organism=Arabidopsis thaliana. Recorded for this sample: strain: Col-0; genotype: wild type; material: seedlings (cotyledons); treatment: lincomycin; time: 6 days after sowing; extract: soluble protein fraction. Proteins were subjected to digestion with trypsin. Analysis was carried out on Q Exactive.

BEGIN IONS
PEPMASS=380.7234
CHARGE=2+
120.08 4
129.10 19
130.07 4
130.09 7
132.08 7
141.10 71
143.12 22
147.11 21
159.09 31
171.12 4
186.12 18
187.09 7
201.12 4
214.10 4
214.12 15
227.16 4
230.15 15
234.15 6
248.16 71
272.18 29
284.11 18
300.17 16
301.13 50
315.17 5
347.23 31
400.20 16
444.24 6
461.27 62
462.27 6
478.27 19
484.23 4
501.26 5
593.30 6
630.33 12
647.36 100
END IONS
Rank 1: WGGVITK
Conf.: medium, 65%
Not ruled out: LGGAFAPK - very low, 10%
Assigned peaks, taking the likeliest candidate: 248.16 -> y2, 301.13 -> b3, 159.09 -> imm. W, 147.11 -> y1, 129.10 -> y1-H2O, 400.20 -> b4, 230.15 -> y2-H2O, 214.12 -> int GGV, 130.09 -> y1-NH3